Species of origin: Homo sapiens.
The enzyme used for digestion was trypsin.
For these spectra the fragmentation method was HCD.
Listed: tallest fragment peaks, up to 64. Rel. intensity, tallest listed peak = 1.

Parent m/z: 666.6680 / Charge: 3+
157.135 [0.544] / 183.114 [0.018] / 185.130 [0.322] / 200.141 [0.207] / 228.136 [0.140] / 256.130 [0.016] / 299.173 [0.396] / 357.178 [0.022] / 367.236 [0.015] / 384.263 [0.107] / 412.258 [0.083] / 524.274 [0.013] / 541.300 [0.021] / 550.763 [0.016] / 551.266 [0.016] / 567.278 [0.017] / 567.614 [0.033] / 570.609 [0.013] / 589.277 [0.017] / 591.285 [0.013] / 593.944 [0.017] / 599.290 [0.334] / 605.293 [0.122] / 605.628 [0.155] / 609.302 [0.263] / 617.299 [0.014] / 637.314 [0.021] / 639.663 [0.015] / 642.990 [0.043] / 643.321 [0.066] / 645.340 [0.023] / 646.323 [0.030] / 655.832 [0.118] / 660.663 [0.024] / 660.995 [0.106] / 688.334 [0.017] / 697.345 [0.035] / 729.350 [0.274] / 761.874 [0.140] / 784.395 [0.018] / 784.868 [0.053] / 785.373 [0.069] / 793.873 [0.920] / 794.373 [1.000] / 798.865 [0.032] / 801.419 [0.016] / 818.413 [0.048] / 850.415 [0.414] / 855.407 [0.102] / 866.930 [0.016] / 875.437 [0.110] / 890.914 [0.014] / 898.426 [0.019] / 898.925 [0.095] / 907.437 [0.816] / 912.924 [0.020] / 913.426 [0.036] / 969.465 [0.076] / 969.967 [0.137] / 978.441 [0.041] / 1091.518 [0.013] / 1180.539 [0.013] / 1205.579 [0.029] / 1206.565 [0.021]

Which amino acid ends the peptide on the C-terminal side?
R = arginine.

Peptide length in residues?
It contains 17 residues.

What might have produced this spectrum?
1. ALNIEM[+15.9949]LPGYRDPYSSR - 99%

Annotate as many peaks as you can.
157.135: a2, 185.130: b2, 200.141: LN-CO internal, 228.136: LN internal, 299.173: b3, 357.178: NIE internal, 384.263: a4, 412.258: b4, 524.274: b5-NH3, 541.300: b5, 550.763: y9++, 551.266: y9++ M+1, 567.278: y14+++, 567.614: y14+++ M+1, 589.277: PGYRD internal, 599.290: y10++, 605.293: y15+++, 605.628: y15+++ M+1, 609.302: y5, 642.990: y16+++, 643.321: y16+++ M+1, 655.832: y11++, 660.663: precursor-H2O+++, 660.995: precursor-NH3+++, 688.334: b6, 729.350: y12++, 761.874: y13-CH4SO++, 784.395: b7-NH3, 784.868: y13-H2O++, 785.373: y13-H2O++ M+1, 793.873: y13++, 794.373: y13++ M+1, 801.419: b7, 818.413: y14-CH4SO++, 850.415: y14++, 875.437: y15-CH4SO++, 898.426: y15-H2O++, 898.925: y15-NH3++, 907.437: y15++, 1180.539: y10-NH3